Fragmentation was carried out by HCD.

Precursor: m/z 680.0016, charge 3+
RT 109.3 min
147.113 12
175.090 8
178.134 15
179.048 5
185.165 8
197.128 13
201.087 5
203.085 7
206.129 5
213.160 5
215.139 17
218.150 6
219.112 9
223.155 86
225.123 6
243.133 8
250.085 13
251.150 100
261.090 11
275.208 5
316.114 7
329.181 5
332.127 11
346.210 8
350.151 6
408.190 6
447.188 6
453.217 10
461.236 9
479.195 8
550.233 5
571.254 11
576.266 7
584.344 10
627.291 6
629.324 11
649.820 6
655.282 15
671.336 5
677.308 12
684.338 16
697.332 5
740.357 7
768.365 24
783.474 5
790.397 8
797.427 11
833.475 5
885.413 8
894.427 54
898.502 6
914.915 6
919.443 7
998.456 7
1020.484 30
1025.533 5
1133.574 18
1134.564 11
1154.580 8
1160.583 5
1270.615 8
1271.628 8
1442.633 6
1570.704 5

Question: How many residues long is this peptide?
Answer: 18 residues.

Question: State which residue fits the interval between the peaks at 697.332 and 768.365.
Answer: The observed gap, 71.033, agrees with the residue mass of alanine (A), 71.037.

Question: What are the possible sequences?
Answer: HLPSFDAHLTELTDDQAK (99%)

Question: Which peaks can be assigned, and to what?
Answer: {"y1": 147.11, "LT-H2O internal": 197.13, "LT internal": 215.14, "y2": 218.15, "a2": 223.16, "EL-H2O internal": 225.12, "EL internal": 243.13, "b2": 251.15, "y3-NH3": 329.18, "y3": 346.21, "PSFD internal": 447.19, "b8 2+": 453.22, "y4": 461.24, "y5": 576.27, "PSFDAH internal": 655.28, "y12 2+": 671.34, "y6": 677.31, "b6": 697.33, "b7": 768.37, "y7": 790.40, "y16-H2O 2+": 885.41, "y16 2+": 894.43, "y8": 919.44, "y9": 1020.48, "y10": 1133.57, "y11": 1270.62, "y11 isotope": 1271.63}
Likely also present: MAEDLILYC[Carbamidomethyl]TK, 2+, precursor 678.83. Ions: b2 203.09, b3 332.13, y3 408.19, y4 571.25, y5 684.34, y6 797.43, y8 1025.53, y9 1154.58